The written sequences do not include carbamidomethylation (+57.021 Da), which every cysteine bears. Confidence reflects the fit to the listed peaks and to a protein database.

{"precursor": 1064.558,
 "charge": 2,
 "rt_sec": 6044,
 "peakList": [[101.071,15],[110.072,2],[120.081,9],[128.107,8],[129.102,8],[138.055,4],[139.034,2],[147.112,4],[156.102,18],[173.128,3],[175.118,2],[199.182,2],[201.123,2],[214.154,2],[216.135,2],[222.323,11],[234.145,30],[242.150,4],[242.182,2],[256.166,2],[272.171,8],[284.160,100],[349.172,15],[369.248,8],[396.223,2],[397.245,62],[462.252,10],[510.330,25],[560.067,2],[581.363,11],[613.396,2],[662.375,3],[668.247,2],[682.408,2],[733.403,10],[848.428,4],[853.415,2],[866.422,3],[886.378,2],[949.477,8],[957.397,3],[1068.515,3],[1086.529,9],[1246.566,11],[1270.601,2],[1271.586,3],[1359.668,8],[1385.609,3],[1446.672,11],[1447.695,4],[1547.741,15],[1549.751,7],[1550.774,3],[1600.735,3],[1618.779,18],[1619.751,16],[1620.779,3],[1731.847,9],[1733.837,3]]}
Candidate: [Acetyl]-IQIIATSLCHTDATVIDSK, 0.90
Modifications: acetylation on the N-terminus
Formula: C91H154N24O32S
Intensity explained: 84%
Protein match: All-trans-retinol dehydrogenase [NAD(+)] ADH4 (ADH4, P08319)
Residues: 39-57
Taxon: Homo sapiens
Marked peaks:
284.16  b2
397.25  b3
234.15  y2
510.33  b4
156.10  b1
1618.78  y15
349.17  y3
101.07  imm Q
1547.74  y14
1246.57  y11
1446.67  y13
581.36  b5
462.25  y4
733.40  y7
1086.53  y10
1731.85  y16
949.48  y9
128.11  a1
129.10  y1-H2O
369.25  a3
1359.67  y12
1549.75  b14-H2O
242.15  int(QI)
848.43  y8
147.11  y1
1600.74  y15-H2O
866.42  y16++
1550.77  b14-NH3
1068.52  y10-H2O
173.13  int(SL-CO)
662.38  y6
216.14  y2-H2O
214.15  int(QI-CO)
256.17  a2
110.07  imm H
682.41  b6
201.12  int(SL)

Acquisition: Species sampled: Homo sapiens. The protease here was trypsin. Ions fragmented via HCD.